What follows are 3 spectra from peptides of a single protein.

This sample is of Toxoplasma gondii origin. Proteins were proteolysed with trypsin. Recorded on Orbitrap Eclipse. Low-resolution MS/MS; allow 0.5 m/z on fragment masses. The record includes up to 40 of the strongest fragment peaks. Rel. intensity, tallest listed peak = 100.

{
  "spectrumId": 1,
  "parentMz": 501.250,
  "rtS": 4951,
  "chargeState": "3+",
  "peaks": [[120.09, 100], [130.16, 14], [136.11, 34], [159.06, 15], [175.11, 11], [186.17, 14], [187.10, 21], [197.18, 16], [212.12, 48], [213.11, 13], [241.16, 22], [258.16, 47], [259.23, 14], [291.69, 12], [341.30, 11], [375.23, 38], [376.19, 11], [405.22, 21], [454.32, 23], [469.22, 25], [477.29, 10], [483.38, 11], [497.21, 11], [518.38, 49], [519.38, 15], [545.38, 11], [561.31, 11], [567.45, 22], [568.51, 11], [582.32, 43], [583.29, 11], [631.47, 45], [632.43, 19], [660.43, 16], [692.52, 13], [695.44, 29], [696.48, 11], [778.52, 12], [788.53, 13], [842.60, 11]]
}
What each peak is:
mz,ion
120.09,F immonium
136.11,Y immonium
159.06,W immonium
175.11,y1+
258.16,a2+
291.69,y4++
469.22,y3+
497.21,b4+
582.32,y4+
583.29,y4+ isotope
660.43,b5+
695.44,y5+
696.48,y5+ isotope
842.60,y6+
Leading candidate: WVPNYFLLM[+15.9949]M[+15.9949]R
Estimated confidence: 0.99
Other candidates: none

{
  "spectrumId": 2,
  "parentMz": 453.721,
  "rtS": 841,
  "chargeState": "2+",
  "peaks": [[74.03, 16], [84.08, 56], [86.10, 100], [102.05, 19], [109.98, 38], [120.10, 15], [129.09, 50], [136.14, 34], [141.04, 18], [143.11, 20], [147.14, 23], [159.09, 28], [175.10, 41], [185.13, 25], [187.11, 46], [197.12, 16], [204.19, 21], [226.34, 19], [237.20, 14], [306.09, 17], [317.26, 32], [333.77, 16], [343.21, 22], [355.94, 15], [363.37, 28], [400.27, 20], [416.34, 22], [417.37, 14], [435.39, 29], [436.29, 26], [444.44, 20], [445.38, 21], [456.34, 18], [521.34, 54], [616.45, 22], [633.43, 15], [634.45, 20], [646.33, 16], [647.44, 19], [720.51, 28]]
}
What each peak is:
mz,ion
86.10,L/I immonium
129.09,y1-H2O+
147.14,y1+
159.09,a2+
187.11,b2+
204.19,y2+
317.26,y3+
416.34,y4+
633.43,y6+
720.51,y7+
Leading candidate: ADSGC[+57.0215]VIGK
Estimated confidence: 0.99
Other candidates: none

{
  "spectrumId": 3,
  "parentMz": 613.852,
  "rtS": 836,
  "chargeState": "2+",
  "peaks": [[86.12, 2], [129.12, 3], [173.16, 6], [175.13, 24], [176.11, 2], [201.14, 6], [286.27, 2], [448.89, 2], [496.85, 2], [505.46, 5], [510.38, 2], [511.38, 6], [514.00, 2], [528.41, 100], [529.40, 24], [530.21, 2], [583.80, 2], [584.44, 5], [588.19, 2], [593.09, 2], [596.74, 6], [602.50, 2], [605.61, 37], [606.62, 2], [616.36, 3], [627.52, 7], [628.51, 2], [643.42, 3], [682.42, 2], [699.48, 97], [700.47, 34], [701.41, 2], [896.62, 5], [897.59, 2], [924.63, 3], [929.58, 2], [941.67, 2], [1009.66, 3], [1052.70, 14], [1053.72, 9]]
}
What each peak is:
mz,ion
86.12,L/I immonium
173.16,a2+
175.13,y1+
201.14,b2+
510.38,y4-H2O+
511.38,y4-NH3+
528.41,y4+
529.40,y4+ isotope
584.44,b5+
643.42,y5+
682.42,b6-NH3+
699.48,b6+
700.47,b6+ isotope
924.63,b8+
1009.66,y8-NH3+
1052.70,b9+
1053.72,b9+ isotope
Leading candidate: SLLNRDPQKR
Estimated confidence: 0.99
Other candidates: none

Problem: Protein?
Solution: Serine/threonine-protein kinase ROP18 (ROP18, Q2PAY2).

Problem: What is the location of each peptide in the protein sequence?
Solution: ADSGCVIGK (194-202), WVPNYFLLMMR (348-358), SLLNRDPQKR (510-519).

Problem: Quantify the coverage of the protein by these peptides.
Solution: The coverage comes to 30 of 554 residues, or 5%.